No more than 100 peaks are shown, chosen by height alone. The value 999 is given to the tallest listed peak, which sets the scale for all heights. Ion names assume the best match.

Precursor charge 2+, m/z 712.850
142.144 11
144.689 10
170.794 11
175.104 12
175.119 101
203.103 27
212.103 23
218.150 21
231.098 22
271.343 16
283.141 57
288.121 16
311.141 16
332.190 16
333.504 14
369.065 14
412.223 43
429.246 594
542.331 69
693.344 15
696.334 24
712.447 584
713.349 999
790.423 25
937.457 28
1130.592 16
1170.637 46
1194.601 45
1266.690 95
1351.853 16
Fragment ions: 790.423 y7, 937.457 y8, 1194.601 y11, 231.098 b2, 288.121 b3, 203.103 a2
Leading candidate: TEGTVM[Oxidation]DTTNVIK
Confidence: fairly confident
Molecular formula: C58H101N15O24S
Calculated monoisotopic mass: 1423.6865 Da
Matched intensity: 5%
From protein: Uncharacterized protein LOC113494796 (LOC113494796, A0A7E5VL84)
Species: Trichoplusia ni
Order taken from the database: T1-E2, T4-V5, D7-K13

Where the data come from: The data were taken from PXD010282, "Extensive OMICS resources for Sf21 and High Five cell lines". The study's record names Spodoptera frugiperda and Trichoplusia ni. Digestion: trypsin. Processing: isotope clusters collapsed and converted to charge 1; other peaks left as measured.